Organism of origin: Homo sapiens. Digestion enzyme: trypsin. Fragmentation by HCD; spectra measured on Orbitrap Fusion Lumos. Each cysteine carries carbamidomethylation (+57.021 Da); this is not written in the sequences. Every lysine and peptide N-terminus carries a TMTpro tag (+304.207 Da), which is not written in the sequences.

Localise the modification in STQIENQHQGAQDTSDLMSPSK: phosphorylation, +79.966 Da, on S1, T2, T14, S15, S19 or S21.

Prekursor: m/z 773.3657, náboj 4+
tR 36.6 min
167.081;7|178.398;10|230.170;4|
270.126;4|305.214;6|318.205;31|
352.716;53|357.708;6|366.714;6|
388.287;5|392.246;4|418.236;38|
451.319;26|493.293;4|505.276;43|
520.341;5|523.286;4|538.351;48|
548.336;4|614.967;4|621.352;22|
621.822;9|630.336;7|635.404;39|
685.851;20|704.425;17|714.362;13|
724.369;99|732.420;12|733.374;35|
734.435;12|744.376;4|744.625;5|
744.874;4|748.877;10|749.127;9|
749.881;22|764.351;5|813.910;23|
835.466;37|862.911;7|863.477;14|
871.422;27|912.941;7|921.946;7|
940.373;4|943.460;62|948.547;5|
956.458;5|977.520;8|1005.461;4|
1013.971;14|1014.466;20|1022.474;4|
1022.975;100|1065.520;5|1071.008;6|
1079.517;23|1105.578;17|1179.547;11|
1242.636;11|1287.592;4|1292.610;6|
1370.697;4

The site is S19, that is, STQIENQHQGAQDTSDLMS(+79.97)PSK. The evidence from y3++ at 318.205, y2 at 538.351 and y3 at 635.404 fits S19 and not S21. Checked against b16++ at 1022.975 and b17++ at 1079.517: S19 fits, no fit for S15. It is S19, and not T14, that fits b14++ at 921.946, b16++ at 1022.975 and b17++ at 1079.517.

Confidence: 90%
Fragment ions: 451.32 [y1], 538.35 [y2], 635.40 [y3], 318.21 [y3++], 392.25 [b1], 493.29 [b2], 621.35 [b3], 734.44 [b4], 863.48 [b5], 977.52 [b6], 1105.58 [b7], 1242.64 [b8], 621.82 [b8++], 1370.70 [b9], 685.85 [b9++], 714.36 [b10++], 749.88 [b11++], 813.91 [b12++], 871.42 [b13++], 921.95 [b14++], 1022.98 [b16++], 1079.52 [b17++], 520.34 [y2-H2O], 704.43 [y4-H3PO4], 352.72 [y4-H3PO4++], 835.47 [y5-H3PO4], 418.24 [y5-H3PO4++], 948.55 [y6-H3PO4], 1065.52 [y17-H3PO4++], 862.91 [b13-NH3++], 912.94 [b14-H2O++], 956.46 [b15-H2O++], 1013.97 [b16-H2O++], 1014.47 [b16-NH3++], 1071.01 [b17-NH3++], 1179.55 [b19-H3PO4++], 748.88 [p-H3PO4++++], 305.21 [intact tag], 749.13 [p-H3PO4++++ isotope]